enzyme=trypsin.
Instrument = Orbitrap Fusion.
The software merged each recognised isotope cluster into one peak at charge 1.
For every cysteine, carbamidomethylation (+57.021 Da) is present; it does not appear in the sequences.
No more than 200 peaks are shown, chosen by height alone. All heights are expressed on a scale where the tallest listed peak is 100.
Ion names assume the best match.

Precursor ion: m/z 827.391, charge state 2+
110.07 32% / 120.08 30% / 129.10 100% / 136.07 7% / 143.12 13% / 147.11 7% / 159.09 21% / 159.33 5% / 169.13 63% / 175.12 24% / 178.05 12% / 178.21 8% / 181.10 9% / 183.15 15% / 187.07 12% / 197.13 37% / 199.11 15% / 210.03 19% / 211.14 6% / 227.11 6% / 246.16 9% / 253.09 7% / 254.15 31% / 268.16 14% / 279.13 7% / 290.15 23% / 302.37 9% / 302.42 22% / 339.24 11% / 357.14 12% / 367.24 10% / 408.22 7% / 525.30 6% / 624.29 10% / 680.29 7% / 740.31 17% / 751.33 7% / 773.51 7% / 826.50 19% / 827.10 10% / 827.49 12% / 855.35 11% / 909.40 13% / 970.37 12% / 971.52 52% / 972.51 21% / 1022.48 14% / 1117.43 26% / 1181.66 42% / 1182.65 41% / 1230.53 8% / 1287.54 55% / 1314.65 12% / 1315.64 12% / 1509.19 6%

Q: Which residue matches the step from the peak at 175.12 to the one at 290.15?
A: For a gap of 115.03, the match is aspartate (D), with residue mass 115.03.

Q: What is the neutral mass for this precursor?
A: The m/z less the proton mass (1.00728), all multiplied by 2, is 1652.767 Da.

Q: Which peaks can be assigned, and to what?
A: 175.12 [y1]; 290.15 [y2]; 740.31 [y6]; 855.35 [y7]; 970.37 [y8]; 1117.43 [y9]; 1230.53 [y10]; 1287.54 [y11]; 268.16 [b3]; 367.24 [b4]; 143.12 [a2]; 339.24 [a4]; 254.15 [int(PVG)]; 120.08 [Imm-F]; 136.07 [Imm-Y]

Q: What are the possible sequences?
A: GLPVGLFDDATYDDR
Estimated confidence: firm

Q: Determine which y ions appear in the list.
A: y1, y2, y6, y7, y8, y9, y10 and y11.

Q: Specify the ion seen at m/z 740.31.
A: Ion: y6. m/z: 740.31. Corresponds to the last 6 residues (ATYDDR), charge 1+.

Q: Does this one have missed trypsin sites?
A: There are none.